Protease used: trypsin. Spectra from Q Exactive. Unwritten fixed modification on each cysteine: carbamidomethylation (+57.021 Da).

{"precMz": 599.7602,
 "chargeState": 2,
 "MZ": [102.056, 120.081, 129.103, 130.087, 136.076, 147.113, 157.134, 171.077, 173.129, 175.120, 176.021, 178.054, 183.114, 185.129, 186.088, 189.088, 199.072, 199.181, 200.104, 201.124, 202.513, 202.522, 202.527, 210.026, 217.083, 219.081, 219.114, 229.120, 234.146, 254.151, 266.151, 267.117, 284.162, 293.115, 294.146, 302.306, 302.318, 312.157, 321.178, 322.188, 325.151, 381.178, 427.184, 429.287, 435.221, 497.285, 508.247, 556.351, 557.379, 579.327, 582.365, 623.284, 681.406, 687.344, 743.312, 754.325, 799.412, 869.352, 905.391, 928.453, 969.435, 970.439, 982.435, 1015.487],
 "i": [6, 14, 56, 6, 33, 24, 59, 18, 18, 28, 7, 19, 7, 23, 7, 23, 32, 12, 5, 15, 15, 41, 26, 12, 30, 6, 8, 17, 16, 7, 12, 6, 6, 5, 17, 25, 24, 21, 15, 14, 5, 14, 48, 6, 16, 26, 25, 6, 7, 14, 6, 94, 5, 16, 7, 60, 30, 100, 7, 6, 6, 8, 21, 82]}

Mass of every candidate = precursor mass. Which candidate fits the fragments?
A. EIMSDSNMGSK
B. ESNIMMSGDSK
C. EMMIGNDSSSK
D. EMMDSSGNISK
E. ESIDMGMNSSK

E, i.e. ESIDMGMNSSK. The matched b and y ions number 3 for A, 4 for B, 3 for C, 2 for D and 9 for E.

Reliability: 99%
Fragment assignments: a1 at 102.06; y1-H2O at 129.10; y1-NH3 at 130.09; y1 at 147.11; a2 at 189.09; b2-H2O at 199.07; b2 at 217.08; y2 at 234.15; b3-H2O at 312.16; y3 at 321.18; b4-H2O at 427.18; y4 at 435.22; y6 at 623.28; y7 at 754.33; y8 at 869.35; y9 at 982.44